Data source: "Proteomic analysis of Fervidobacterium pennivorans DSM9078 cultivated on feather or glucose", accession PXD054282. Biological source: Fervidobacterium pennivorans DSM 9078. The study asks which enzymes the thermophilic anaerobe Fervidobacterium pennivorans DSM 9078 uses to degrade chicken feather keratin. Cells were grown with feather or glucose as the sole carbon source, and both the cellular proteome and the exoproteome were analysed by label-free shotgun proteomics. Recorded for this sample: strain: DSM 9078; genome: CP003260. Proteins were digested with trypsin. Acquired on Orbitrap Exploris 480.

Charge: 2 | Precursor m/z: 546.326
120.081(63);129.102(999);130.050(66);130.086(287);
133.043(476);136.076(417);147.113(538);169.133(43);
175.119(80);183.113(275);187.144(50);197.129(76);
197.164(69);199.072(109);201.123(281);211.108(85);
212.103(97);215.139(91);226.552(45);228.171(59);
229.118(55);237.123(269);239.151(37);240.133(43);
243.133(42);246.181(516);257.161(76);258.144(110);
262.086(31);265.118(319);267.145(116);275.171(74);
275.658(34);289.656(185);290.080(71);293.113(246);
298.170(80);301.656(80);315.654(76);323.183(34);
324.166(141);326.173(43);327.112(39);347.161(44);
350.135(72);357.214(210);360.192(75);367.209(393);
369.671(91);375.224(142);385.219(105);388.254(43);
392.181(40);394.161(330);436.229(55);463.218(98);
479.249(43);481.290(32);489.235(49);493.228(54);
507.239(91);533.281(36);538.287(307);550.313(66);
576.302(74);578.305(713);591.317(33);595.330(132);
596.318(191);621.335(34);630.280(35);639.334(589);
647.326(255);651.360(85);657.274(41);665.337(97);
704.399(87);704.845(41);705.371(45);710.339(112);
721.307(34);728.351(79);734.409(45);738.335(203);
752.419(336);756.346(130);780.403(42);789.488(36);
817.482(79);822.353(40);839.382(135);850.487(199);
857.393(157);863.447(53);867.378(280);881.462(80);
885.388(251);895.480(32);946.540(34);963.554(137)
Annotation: 147.113: y1, 275.171: y2, 388.254: y3, 963.554: y8, 591.317: b5, 704.399: b6, 817.482: b7, 129.102: y1-H2O, 130.086: y1-NH3, 257.161: y2-H2O, 258.144: y2-NH3, 789.488: a7, 136.076: Y immonium
Leading candidate: KLGYELIQK
Reliability: high, 90%
Modifications: none | Elemental formula: C51H86N12O14 | Share of listed intensity explained: 20% | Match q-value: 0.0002 | Precursor neutral mass: 1090.637 Da | Order not fixed by the main ion series: L2-E5
Further peaks fit a co-eluting peptide: EVRPNC(cam)ELTYEVK/3 at m/z 546.27, with 229.118: b2, 246.181: y2, 375.224: y3, 385.219: b3, 538.287: y4, 596.318: b5, 639.334: y5, 752.419: y6, 756.346: b6, 881.462: y7, 885.388: b7